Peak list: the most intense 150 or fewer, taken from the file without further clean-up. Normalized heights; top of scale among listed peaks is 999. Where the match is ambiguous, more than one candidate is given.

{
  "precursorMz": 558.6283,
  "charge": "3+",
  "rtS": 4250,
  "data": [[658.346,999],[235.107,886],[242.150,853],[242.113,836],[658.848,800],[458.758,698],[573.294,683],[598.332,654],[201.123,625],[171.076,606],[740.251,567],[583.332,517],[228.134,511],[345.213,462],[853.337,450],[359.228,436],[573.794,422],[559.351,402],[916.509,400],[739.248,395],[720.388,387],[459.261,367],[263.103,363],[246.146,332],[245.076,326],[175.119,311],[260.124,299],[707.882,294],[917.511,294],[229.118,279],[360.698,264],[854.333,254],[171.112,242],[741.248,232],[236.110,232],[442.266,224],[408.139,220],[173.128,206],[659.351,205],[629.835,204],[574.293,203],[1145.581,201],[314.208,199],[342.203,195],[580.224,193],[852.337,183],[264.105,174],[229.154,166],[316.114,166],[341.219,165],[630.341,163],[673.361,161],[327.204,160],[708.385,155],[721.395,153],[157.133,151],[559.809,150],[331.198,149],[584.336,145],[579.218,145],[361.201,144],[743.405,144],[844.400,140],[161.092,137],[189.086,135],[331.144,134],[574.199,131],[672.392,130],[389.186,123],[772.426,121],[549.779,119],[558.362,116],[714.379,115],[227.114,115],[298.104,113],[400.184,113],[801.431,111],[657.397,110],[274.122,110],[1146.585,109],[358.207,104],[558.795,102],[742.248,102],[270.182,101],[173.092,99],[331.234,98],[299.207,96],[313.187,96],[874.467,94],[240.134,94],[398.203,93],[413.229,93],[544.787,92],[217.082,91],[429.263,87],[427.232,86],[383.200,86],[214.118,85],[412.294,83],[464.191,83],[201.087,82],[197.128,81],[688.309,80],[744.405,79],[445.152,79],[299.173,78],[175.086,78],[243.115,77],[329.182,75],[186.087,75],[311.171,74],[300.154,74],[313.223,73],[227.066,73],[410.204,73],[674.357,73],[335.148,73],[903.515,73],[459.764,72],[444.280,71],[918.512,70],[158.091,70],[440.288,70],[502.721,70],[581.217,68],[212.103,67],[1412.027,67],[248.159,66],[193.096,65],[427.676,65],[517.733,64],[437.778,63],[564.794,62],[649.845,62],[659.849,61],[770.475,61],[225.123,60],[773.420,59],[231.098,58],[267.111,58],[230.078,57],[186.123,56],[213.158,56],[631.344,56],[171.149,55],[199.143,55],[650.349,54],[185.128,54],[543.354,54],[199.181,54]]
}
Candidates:
#1 STAVGIGGDPVHGLTHR (0.99)
Chemical formula: C71H116N24O23 | Error: -0.9 ppm | Taxon: Aquifex aeolicus | Observed mass: 1672.863 Da | Order not fixed by the main ion series: S1-T2, G8-D9, P10-V11, G13-L14, T15-H16
Fragment ions:
  158.091 y1-NH3
  161.092 a2
  171.076 b2-H2O
  175.119 y1
  189.086 b2
  228.134 int. AVG
  230.078 int. GGD
  242.113 b3-H2O
  243.115 b3-H2O iso1
  260.124 b3
  270.182 int. VGI
  327.204 int. VGIG
  329.182 int. TAVG
  341.219 int. AVGI
  360.698 y6²⁺
  361.201 y6²⁺ iso1
  398.203 b5-H2O
  413.229 y3
  458.758 y8²⁺
  459.261 y8²⁺ iso1
  459.764 y8²⁺ iso2
  544.787 y10²⁺
  573.294 y11²⁺
  573.794 y11²⁺ iso1
  574.293 y11²⁺ iso2
  583.332 y5
  584.336 y5 iso1
  629.835 y12²⁺
  630.341 y12²⁺ iso1
  658.346 y13²⁺
  658.848 y13²⁺ iso1
  659.351 y13²⁺ iso2
  659.849 y13²⁺ iso3
  707.882 y14²⁺
  708.385 y14²⁺ iso1
  720.388 y6
  721.395 y6 iso1
  743.405 y15²⁺
  916.509 y8
  917.511 y8 iso1
  918.512 y8 iso2
  1145.581 y11
  1146.585 y11 iso1

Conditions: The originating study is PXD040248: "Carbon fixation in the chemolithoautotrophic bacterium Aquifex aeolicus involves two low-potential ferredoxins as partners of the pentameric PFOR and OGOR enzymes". The biological source of the sample is Aquifex aeolicus. Recorded for this sample: strain: VF5; material: cells; medium: SME mineral medium with thiosulfate under H2/CO2; time: late exponential phase; extract: total protein extract (5% SDS), S-Trap digestion. Protein cleavage by trypsin. These are HCD spectra acquired on Q Exactive.